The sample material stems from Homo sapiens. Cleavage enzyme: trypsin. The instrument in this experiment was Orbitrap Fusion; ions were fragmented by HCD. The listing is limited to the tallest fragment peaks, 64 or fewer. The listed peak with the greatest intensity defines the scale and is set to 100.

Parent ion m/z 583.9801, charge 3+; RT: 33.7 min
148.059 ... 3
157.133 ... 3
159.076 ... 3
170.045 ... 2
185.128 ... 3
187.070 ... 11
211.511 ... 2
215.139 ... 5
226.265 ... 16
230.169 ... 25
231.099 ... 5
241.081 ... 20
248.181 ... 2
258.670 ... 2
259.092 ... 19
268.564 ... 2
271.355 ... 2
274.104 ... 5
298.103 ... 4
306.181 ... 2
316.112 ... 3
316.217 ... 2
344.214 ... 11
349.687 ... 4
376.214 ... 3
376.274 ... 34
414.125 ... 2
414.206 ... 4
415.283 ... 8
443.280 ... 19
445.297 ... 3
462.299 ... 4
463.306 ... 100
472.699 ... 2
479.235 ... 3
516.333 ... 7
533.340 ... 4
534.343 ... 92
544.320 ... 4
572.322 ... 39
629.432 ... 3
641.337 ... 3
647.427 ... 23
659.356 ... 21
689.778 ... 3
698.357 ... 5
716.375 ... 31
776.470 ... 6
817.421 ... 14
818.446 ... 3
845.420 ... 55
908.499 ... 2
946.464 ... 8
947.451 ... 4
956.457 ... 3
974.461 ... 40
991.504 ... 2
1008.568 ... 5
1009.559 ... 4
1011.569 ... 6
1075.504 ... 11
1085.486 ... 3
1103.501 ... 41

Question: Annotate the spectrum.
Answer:
| m/z | ion |
|---|---|
| 157.133 | LA-CO internal |
| 159.076 | AS internal |
| 185.128 | LA internal |
| 187.070 | GE internal |
| 230.169 | whole tag |
| 231.099 | EE-CO internal |
| 241.081 | EE-H2O internal |
| 258.670 | y3-H2O^2 |
| 259.092 | EE internal |
| 274.104 | ESG internal |
| 298.103 | GEE-H2O internal |
| 316.112 | GEE internal |
| 316.217 | a1 |
| 344.214 | b1 |
| 376.274 | y1 |
| 415.283 | a2 |
| 443.280 | b2 |
| 445.297 | y2-H2O |
| 463.306 | y2 |
| 516.333 | y3-H2O |
| 534.343 | y3 |
| 572.322 | b3 |
| 647.427 | y4 |
| 659.356 | b4 |
| 716.375 | b5 |
| 776.470 | y5 |
| 817.421 | a6 |
| 845.420 | b6 |
| 946.464 | a7 |
| 956.457 | b7-H2O |
| 974.461 | b7 |
| 1075.504 | a8 |
| 1085.486 | b8-H2O |
| 1103.501 | b8 |

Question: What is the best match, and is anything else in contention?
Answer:
#1 [+229.1629]-NVESGEEELASK[+229.1629] (99%)

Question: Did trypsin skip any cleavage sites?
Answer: No.

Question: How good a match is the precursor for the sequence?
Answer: Referenced to the computed m/z of 583.9805, the error is -0.8 ppm.